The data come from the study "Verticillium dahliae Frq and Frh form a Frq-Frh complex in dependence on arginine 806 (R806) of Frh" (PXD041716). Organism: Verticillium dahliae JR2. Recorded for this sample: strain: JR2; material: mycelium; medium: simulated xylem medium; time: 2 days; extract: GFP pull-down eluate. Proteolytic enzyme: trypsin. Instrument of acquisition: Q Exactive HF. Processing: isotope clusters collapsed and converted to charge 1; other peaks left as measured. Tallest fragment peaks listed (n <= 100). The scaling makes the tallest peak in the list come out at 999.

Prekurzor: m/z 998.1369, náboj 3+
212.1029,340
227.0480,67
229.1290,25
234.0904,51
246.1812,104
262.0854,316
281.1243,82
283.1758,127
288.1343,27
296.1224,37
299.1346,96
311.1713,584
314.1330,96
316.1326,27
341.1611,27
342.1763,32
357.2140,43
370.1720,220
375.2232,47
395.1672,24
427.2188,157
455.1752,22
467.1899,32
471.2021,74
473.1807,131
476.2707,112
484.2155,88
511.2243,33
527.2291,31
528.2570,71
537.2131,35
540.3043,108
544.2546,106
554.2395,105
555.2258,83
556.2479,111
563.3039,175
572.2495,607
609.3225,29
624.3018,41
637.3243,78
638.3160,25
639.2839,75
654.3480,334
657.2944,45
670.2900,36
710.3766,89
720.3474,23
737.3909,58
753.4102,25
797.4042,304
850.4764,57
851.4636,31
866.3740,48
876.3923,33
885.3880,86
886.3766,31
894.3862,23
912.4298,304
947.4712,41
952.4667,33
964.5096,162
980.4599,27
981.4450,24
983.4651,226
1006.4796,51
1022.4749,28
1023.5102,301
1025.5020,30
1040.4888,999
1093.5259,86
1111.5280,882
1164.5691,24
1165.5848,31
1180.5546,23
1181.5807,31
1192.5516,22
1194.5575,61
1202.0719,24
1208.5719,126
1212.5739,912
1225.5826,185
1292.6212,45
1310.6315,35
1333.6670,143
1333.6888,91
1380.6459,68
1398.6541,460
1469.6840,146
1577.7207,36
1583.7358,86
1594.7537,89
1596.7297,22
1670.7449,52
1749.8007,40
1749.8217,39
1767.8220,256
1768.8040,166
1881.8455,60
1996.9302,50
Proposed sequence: TC[Carbamidomethyl]PNVPSELLNPSNAWTAGADSFSTEVK (99%)
Modifications: carbamidomethylation on C2 | Formula: C129H198N34O46S | Monoisotopic mass: 2991.3920 Da | Intensity explained: 71% | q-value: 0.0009
Fragment annotation:
ion	m/z
internal PN	212.1029
a2	234.0904
y2	246.1812
b2	262.0854
internal NPS-H2O	281.1243
internal WT	288.1343
internal PSE-H2O	296.1224
internal NPS	299.1346
internal PNV	311.1713
internal PSE	314.1330
y3-H2O	357.2140
internal PSNA	370.1720
y3	375.2232
internal PSEL	427.2188
b4-H2O	455.1752
internal C[Carbamidomethyl]PNV	471.2021
b4	473.1807
y4	476.2707
internal PSELL	540.3043
a5	544.2546
b5-H2O	554.2395
b5-NH3	555.2258
internal PSNAW	556.2479
y5	563.3039
b5	572.2495
internal PNVPSE	624.3018
internal PSELLN	654.3480
internal PSNAWT	657.2944
y6	710.3766
y7	797.4042
y8	912.4298
y9	983.4651
y10-H2O	1022.4749
y10	1040.4888
b10-H2O	1093.5259
y12-H2O	1194.5575
y23-H2O(2+)	1202.0719
b11-NH3	1208.5719
y12	1212.5739
b11	1225.5826
y13-H2O	1380.6459
y13	1398.6541
y14	1469.6840
b15-NH3	1577.7207
y15	1583.7358
b15	1594.7537
y17-H2O	1749.8007
y17	1767.8220